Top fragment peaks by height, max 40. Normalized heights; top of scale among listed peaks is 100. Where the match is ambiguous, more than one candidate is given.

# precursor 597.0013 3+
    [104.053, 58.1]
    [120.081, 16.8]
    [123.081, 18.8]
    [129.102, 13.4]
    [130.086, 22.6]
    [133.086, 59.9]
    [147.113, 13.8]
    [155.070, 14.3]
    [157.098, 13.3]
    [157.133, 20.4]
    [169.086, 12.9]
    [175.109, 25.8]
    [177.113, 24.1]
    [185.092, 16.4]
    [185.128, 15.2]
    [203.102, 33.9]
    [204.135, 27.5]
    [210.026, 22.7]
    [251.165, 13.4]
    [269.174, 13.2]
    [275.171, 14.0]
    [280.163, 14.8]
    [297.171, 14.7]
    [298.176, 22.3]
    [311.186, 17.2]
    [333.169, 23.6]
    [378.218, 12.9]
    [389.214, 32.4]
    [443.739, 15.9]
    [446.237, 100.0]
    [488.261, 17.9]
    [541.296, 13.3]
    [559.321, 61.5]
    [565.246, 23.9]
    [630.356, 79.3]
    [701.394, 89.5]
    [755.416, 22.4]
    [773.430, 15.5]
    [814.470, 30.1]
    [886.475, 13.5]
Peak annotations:
147.113 → y1
204.135 → y2
275.171 → y3
389.214 → y5
446.237 → y6
559.321 → y7
280.163 → y7^2+
630.356 → y8
701.394 → y9
814.470 → y10
203.102 → b2
773.430 → b8
129.102 → y1-18
130.086 → y1-17
185.092 → b2-18
298.176 → b3-18
541.296 → b6-18
886.475 → b9-18
175.109 → a2
157.133 → internal-AL-28
185.128 → internal-AL
104.053 → imm M
Suggested sequence: TTLTAALTMALAAIGGGAGK 99%
Modifications: none; Chemical formula: C77H137N21O25S; Theoretical neutral mass: 1787.9815 Da; Mass error: +0.3 ppm; Explained intensity: 67%; Cleavages seen: 11 of 19; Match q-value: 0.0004; Precursor neutral mass: 1787.982 Da

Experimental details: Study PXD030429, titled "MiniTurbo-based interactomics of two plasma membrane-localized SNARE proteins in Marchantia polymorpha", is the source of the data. Taxon: Marchantia polymorpha. The proteins had been digested by trypsin. How were the spectra acquired? On Q Exactive, using HCD.